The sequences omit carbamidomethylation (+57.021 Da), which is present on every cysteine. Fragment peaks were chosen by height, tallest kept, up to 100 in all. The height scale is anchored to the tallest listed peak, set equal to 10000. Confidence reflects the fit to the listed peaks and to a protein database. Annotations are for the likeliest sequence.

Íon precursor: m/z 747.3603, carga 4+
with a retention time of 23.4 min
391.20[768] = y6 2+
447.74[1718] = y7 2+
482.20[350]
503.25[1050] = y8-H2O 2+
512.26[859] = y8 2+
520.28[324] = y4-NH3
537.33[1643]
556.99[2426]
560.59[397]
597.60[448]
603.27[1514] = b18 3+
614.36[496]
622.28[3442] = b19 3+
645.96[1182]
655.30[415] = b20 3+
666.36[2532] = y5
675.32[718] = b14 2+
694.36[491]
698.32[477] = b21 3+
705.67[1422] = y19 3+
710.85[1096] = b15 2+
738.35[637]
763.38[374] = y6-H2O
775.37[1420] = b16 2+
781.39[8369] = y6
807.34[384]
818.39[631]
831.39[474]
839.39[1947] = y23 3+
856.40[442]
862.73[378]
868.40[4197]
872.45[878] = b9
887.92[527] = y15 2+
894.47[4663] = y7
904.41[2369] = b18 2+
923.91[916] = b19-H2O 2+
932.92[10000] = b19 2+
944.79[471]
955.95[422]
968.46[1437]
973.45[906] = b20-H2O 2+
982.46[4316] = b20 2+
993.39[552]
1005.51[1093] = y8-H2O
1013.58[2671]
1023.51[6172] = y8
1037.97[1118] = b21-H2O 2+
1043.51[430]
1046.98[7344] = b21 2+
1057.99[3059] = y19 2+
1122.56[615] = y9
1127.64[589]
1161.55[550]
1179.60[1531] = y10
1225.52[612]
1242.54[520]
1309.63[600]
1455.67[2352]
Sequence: KGGLS(fo)TGDKPGGEHAEEEGVEIDESKFR 15%; else KGGLST(fo)GDKPGGEHAEEEGVEIDESKFR 10%; else (fo)-KGGLSTGDKPGGEHAEEEGVEIDESKFR 5%

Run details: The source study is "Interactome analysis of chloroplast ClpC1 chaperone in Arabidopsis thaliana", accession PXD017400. The sample was obtained from Arabidopsis thaliana. Sample details: material: rosette leaf, StrepTactin affinity eluate. Proteolysis was carried out with trypsin. The instrument in this experiment was Q Exactive.